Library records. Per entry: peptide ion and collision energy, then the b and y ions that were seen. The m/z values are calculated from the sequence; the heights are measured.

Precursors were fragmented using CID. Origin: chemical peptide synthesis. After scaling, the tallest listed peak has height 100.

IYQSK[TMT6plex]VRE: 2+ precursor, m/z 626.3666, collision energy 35
277.155 [8] "b2"
304.162 [4] "y2"
380.748 [6] "y4^2"
403.230 [9] "y3"
405.213 [2] "b3"
424.264 [9] "y5^2"
425.255 [6] "b5^2"
474.789 [5] "b6^2"
488.293 [32] "y6^2"
492.245 [2] "b4"
552.840 [100] "b7^2"
569.825 [74] "y7^2"
760.488 [6] "y4"
847.520 [25] "y5"
849.503 [23] "b5"
948.572 [13] "b6"
975.578 [18] "y6"
1138.642 [1] "y7"

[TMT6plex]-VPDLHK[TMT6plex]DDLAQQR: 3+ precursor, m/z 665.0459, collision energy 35
303.178 [2] "y2"
329.239 [41] "b1"
396.234 [1] "b5^2"
431.236 [2] "y3"
502.273 [4] "y4"
541.318 [76] "b3"
574.863 [5] "b6^2"
601.838 [6] "y8^2"
615.357 [63] "y5"
632.377 [33] "b7^2"
654.402 [2] "b4"
670.368 [5] "y9^2"
689.890 [47] "b8^2"
726.910 [100] "y10^2"
730.384 [31] "y6"
746.432 [6] "b9^2"
781.951 [9] "b10^2"
784.423 [2] "y11^2"
791.461 [3] "b5"
832.950 [80] "y12^2"
845.411 [13] "y7"
910.009 [15] "b12^2"
1202.669 [2] "y8"
1491.857 [1] "b9"

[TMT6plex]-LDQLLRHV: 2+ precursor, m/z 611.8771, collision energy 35
255.145 [12] "y2"
343.254 [10] "b1"
411.246 [5] "y3"
458.281 [82] "b2"
484.808 [79] "b6^2"
524.330 [5] "y4"
553.338 [100] "b7^2"
586.340 [9] "b3"
637.414 [4] "y5"
699.424 [13] "b4"
765.473 [67] "y6"
812.508 [16] "b5"
880.500 [13] "y7"
968.609 [17] "b6"

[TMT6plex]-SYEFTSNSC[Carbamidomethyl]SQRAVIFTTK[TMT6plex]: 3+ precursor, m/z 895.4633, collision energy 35
317.202 [3] "b1"
376.276 [8] "y1"
477.323 [4] "y2"
480.266 [3] "b2"
578.371 [8] "y3"
582.869 [2] "y8^2"
609.308 [8] "b3"
646.898 [3] "y9^2"
690.414 [3] "y10^2"
725.440 [12] "y4"
756.377 [5] "b4"
770.429 [4] "y11^2"
813.945 [10] "y12^2"
838.524 [20] "y5"
857.424 [7] "b5"
870.967 [10] "y13^2"
874.399 [100] "b13^2"
914.483 [8] "y14^2"
923.933 [4] "b14^2"
937.592 [5] "y6"
944.456 [3] "b6"
965.007 [11] "y15^2"
980.475 [13] "b15^2"
1008.629 [6] "y7"
1038.541 [12] "y16^2"
1054.009 [6] "b16^2"
1058.499 [5] "b7"
1103.062 [9] "y17^2"
1104.533 [9] "b17^2"
1145.531 [2] "b8"
1155.057 [4] "b18^2"
1164.730 [6] "y8"
1184.594 [15] "y18^2"
1305.562 [2] "b9"
1392.594 [2] "b10"
1520.652 [1] "b11"

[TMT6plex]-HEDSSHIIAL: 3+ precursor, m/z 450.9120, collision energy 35
132.102 [4] "y1"
203.139 [14] "y2"
248.639 [7] "b2^2"
306.153 [5] "b3^2"
316.223 [3] "y3"
349.669 [1] "b4^2"
367.229 [4] "b1"
370.719 [3] "y7^2"
393.185 [4] "b5^2"
428.232 [5] "y8^2"
429.307 [8] "y4"
461.714 [25] "b6^2"
496.272 [1] "b2"
518.256 [51] "b7^2"
574.799 [55] "b8^2"
610.317 [100] "b9^2"
611.299 [16] "b3"

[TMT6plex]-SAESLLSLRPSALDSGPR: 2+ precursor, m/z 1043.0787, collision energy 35
317.202 [2] "b1"
329.193 [1] "y3"
416.225 [79] "y4"
450.233 [2] "y9^2"
517.282 [12] "b3"
531.252 [4] "y5"
604.314 [10] "b4"
628.341 [31] "y12^2"
644.336 [3] "y6"
684.883 [1] "y13^2"
685.896 [1] "b11^2"
715.373 [3] "y7"
717.398 [10] "b5"
741.425 [4] "y14^2"
784.941 [36] "y15^2"
802.405 [5] "y8"
830.482 [13] "b6"
835.470 [29] "b14^2"
849.463 [7] "y16^2"
878.986 [9] "b15^2"
884.981 [5] "y17^2"
899.458 [36] "y9"
907.497 [3] "b16^2"
917.514 [6] "b7"
956.023 [11] "b17^2"
1030.598 [3] "b8"
1168.643 [3] "y11"
1186.699 [14] "b9"
1255.675 [1] "y12"
1368.759 [1] "y13"
1554.905 [4] "b13"
1568.875 [1] "y15"
1669.932 [100] "b14"
1756.964 [2] "b15"
1813.986 [2] "b16"
1911.038 [4] "b17"

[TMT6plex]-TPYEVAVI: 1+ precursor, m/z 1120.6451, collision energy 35
331.218 [3] "b1"
591.334 [4] "b3"
720.377 [38] "b4"
790.435 [6] "y7"
819.445 [42] "b5"
890.482 [76] "b6"
989.551 [100] "b7"

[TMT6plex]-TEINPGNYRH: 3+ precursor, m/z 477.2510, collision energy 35
156.077 [4] "y1"
238.124 [1] "y3^2"
295.146 [4] "y4^2"
312.178 [10] "y2"
331.218 [3] "b1"
372.183 [100] "y6^2"
429.204 [14] "y7^2"
460.260 [68] "b2"
485.746 [2] "y8^2"
550.268 [2] "y9^2"
573.345 [27] "b3"
589.284 [27] "y4"
637.838 [33] "b9^2"
646.306 [12] "y5"
687.387 [69] "b4"
743.358 [31] "y6"
841.462 [2] "b6"

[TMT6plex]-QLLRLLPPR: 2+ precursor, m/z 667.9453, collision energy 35
272.172 [7] "y2"
358.229 [15] "b1"
369.224 [48] "y3"
370.753 [12] "b4^2"
376.250 [24] "y6^2"
427.295 [7] "b5^2"
432.793 [2] "y7^2"
471.313 [19] "b2"
482.309 [17] "y4"
483.837 [31] "b6^2"
489.335 [11] "y8^2"
532.363 [37] "b7^2"
580.889 [36] "b8^2"
584.397 [14] "b3"
595.393 [26] "y5"
740.498 [19] "b4"
751.494 [6] "y6"
853.582 [10] "b5"
864.578 [6] "y7"
966.666 [100] "b6"
977.662 [8] "y8"
1063.719 [6] "b7"
1160.772 [30] "b8"